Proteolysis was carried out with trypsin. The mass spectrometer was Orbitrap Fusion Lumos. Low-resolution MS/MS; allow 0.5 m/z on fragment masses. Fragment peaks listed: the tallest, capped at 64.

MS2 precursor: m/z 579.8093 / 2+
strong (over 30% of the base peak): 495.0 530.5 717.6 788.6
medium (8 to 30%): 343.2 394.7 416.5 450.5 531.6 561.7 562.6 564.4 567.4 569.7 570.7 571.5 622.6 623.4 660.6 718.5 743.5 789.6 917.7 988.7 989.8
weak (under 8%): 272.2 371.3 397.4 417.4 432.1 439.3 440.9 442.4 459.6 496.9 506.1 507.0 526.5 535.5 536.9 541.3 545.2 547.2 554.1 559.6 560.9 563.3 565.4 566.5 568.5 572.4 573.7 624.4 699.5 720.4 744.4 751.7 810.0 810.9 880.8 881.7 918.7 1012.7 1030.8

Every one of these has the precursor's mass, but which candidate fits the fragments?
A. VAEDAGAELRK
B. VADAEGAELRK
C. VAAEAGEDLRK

C fits best. The matched b and y ions number 9 for A, 8 for B and 16 for C.

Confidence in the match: 99%
Explained peaks:
495.0  y9++
717.6  y6
788.6  y7
530.5  y10++
718.5  y6 isotope
789.6  y7 isotope
416.5  y3
988.7  y9
917.7  y8
743.5  b8
989.8  y9 isotope
660.6  y5
450.5  y8-H2O++
1012.7  b10
699.5  y6-H2O
371.3  b4
442.4  b5
918.7  y8 isotope
417.4  y3 isotope
744.4  b8 isotope